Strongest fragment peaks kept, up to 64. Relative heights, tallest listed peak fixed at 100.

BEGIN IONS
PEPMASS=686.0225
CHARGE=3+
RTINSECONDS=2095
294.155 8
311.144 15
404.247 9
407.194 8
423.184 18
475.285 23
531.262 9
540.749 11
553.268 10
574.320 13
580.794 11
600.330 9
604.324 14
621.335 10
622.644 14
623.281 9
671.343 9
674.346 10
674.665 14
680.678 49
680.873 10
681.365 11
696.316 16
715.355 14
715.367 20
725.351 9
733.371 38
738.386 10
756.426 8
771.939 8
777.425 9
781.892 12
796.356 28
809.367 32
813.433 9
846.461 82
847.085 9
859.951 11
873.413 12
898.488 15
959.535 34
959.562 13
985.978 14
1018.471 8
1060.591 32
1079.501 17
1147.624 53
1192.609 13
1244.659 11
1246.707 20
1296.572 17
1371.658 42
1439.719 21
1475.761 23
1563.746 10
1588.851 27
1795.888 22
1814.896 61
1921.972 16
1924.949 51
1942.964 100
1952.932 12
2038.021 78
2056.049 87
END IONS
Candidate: LQN[Ammonia-loss]ELDNVSTLLEEAEKK - weak; else LQ[Ammonia-loss]NELDNVSTLLEEAEKK - very weak
The fragments leave the site open.
Identified fragments under the best match:
ion	m/z
y5-NH3++	294.155
y3	404.247
y4	475.285
y10++	574.320
y5	604.324
y12++	680.873
b6	696.316
y6-H2O	715.367
y6	733.371
y13++	738.386
y7	846.461
y8	959.535
y9	1060.591
b10-H2O	1079.501
y10	1147.624
y11	1246.707
y13	1475.761
b14-H2O	1563.746
y14	1588.851
y16	1814.896
y17-H2O	1924.949
y17	1942.964
parent	2056.049

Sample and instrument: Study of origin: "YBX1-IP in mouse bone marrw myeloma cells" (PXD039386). This one is from Mus musculus. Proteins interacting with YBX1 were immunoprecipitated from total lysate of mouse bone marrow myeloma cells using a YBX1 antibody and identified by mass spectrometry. Conditions of this sample: material: bone marrow myeloma cells; treatment: immunoprecipitation with anti-YBX1 antibody; extract: YBX1 immunoprecipitate, in-gel trypsin digest. Digestion was done with trypsin. Which instrument and fragmentation? Q Exactive HF and CID.